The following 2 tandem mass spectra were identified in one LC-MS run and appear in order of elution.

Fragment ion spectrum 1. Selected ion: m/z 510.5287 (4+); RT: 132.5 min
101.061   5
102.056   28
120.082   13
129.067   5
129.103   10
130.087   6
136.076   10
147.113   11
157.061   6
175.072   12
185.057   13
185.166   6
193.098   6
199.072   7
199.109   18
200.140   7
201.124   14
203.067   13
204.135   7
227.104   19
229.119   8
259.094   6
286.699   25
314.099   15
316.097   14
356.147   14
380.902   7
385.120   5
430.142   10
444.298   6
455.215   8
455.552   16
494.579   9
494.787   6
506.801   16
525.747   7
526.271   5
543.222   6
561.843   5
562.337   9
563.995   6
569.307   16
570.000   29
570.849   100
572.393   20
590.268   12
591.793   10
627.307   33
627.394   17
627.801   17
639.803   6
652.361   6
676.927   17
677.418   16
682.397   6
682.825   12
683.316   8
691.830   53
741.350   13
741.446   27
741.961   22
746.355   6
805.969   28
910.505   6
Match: N[Deamidated]SEPEEVIPSRLDIRVGK (prob. 99%)
Theoretical neutral mass: 2038.0695 Da
Error: +7.9 ppm
Bonds covered: 10 of 17
Protein: Tyrosine--tRNA ligase, cytoplasmic (YARS1, P54577)
Order taken from the database: N1-S2, P9-D13, I14-V16
What each peak is: 147.113 y1, 204.135 y2, 572.393 y5, 286.699 y5++, 570.849 y10++, 380.902 y10+++, 627.394 y11++, 676.927 y12++, 741.446 y13++, 805.969 y14++, 570.000 y15+++, 203.067 b2, 129.103 y1-H2O, 130.087 y1-NH3, 561.843 y10-H2O++, 562.337 y10-NH3++, 910.505 y16-NH3++, 185.057 b2-H2O, 314.099 b3-H2O, 175.072 a2, 199.109 EP-CO internal, 201.124 EV-CO internal, 227.104 EP internal, 229.119 EV internal, 259.094 EE internal, 356.147 EPE internal, 455.215 PEEV internal, 569.307 PSRLD internal, 102.056 Imm-E

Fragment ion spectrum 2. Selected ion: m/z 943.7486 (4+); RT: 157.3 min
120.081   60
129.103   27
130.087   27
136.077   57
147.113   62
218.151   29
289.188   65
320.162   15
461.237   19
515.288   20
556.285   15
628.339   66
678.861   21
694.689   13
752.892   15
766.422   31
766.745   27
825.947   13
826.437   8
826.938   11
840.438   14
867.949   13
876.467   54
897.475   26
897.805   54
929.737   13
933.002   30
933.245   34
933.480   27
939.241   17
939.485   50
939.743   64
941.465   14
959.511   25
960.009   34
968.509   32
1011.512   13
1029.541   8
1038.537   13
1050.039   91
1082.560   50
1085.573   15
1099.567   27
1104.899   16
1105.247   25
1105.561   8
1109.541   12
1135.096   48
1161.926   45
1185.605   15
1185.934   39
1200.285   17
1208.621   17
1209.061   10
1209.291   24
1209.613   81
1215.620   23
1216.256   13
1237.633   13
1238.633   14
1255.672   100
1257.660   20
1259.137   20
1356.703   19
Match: NGRVEIIANDQGNRITPSYVAFTPEGERLIGDAAK (prob. 90%)
Theoretical neutral mass: 3770.9340 Da
Error: +8.3 ppm
Bonds covered: 15 of 34
Protein: Endoplasmic reticulum chaperone BiP (HSPA5, P11021)
Order taken from the database: N1-E5, I6-D10, Q11-I15, P17-S18, P24-E25, G26-I30, G31-D32
What each peak is: 147.113 y1, 218.151 y2, 289.188 y3, 461.237 y5, 515.288 y10++, 1255.672 y12, 628.339 y12++, 1356.703 y13, 678.861 y13++, 897.475 y25+++, 556.285 b5, 1082.560 b10, 825.947 b15++, 876.467 b16++, 968.509 b18++, 1050.039 b19++, 1099.567 b20++, 1135.096 b21++, 1208.621 b22++, 1259.137 b23++, 1161.926 b32+++, 1185.605 b33+++, 1209.291 b34+++, 129.103 y1-H2O, 130.087 y1-NH3, 1238.633 y12-NH3, 867.949 b16-NH3++, 959.511 b18-H2O++, 939.241 precursor-H2O++++, 939.485 precursor-NH3++++, 320.162 AFT internal, 120.081 Imm-F, 136.077 Imm-Y, 897.805 y25+++ 13C, 939.743 precursor-NH3++++ 13C, 960.009 b18-H2O++ 13C, 1185.934 b33+++ 13C

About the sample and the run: The sample derives from Homo sapiens. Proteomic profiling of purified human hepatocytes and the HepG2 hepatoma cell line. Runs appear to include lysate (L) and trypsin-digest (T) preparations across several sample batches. Conditions of this sample: method: Q Exactive, LC-MS/MS. For digestion, trypsin was used. Fragmentation type: HCD.